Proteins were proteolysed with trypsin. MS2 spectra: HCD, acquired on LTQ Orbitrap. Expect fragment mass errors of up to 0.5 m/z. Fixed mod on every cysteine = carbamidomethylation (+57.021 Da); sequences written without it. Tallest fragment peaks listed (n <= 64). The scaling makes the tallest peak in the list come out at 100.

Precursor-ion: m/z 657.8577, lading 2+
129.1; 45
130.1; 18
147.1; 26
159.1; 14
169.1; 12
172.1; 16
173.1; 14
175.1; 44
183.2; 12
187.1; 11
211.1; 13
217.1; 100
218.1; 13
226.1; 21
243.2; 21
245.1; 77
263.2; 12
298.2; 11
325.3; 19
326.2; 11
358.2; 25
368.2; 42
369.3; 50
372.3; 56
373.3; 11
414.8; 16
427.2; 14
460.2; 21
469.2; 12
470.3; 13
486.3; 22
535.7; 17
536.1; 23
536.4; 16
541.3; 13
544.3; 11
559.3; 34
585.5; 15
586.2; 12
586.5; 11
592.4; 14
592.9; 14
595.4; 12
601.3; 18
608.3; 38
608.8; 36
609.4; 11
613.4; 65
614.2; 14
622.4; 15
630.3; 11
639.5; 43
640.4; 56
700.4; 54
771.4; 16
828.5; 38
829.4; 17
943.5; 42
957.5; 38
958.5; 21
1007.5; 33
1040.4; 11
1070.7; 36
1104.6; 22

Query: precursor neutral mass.
Using (m/z − 1.00728) × 2, the mass is 1313.701 Da.

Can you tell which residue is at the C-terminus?
K = lysine.

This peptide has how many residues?
Number of residues: 12.

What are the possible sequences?
MLLEKDVNPGAK
Estimated probability: 0.99

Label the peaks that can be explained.
129.1 (y(1)-H2O) | 147.1 (y(1)) | 217.1 (a(2)) | 245.1 (b(2)) | 358.2 (b(3)) | 372.3 (y(4)) | 373.3 (y(4) isotope) | 414.8 (y(8) 2+) | 469.2 (b(4)-H2O or y(5)-NH3) | 470.3 (b(4)-NH3 or y(9)-H2O 2+) | 486.3 (y(5)) | 536.1 (y(10) 2+) | 585.5 (y(6)) | 592.4 (y(11) 2+) | 700.4 (y(7)) | 828.5 (y(8)) | 943.5 (b(8)) | 957.5 (y(9)) | 958.5 (y(9) isotope) | 1040.4 (b(9)) | 1070.7 (y(10))

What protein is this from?
Serine/arginine repetitive matrix protein 2 (Srrm2, Q8BTI8), residues 97 to 108.